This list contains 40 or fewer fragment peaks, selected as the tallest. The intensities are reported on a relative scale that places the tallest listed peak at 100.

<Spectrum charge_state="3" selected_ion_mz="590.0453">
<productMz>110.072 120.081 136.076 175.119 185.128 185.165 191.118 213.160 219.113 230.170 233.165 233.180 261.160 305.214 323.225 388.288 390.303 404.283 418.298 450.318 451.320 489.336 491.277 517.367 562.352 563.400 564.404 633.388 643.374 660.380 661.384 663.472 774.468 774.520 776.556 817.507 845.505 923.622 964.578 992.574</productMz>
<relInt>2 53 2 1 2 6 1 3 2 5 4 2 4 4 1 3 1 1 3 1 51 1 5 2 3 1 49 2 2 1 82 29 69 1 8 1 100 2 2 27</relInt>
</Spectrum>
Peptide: [TMTpro]-GEVALAFIVLK[TMTpro]
ID confidence: 99%
Mods: a TMTpro tag on the N-terminus and a TMTpro tag on K11
Monoisotopic mass: 1767.1155 Da
Mass error: -0.8 ppm
From protein: Acetyl-coenzyme A synthetase (ACSS1, A0A9F2R4R5)
Protein positions: 591-601
Peak labels: y_1 (451.320) | y_2 (564.404) | y_3 (663.472) | y_4 (776.556) | y_5 (923.622) | b_2 (491.277) | b_4 (661.384) | b_5 (774.468) | b_6 (845.505) | b_7 (992.574) | b_4-H2O (643.374) | a_3 (562.352) | a_4 (633.388) | a_6 (817.507) | a_7 (964.578) | int. AL (185.128) | int. IV-CO (185.165) | int. AF-CO (191.118) | int. IV (213.160) | int. AF (219.113) | int. FI-CO (233.165) | int. FI (261.160) | imm(F) (120.081) | cleaved tag (305.214)

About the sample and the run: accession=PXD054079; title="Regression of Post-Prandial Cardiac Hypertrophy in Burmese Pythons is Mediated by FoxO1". The sample analysed here came from Python bivittatus. Recorded for this sample: material: heart ventricle tissue; mixed: pooled feeding timepoints (TMT multiplex). Proteins were cut into peptides with trypsin. Instrument for these spectra: Q Exactive HF-X. Fragment m/z values are singly charged equivalents where a charge could be assigned, and as recorded otherwise.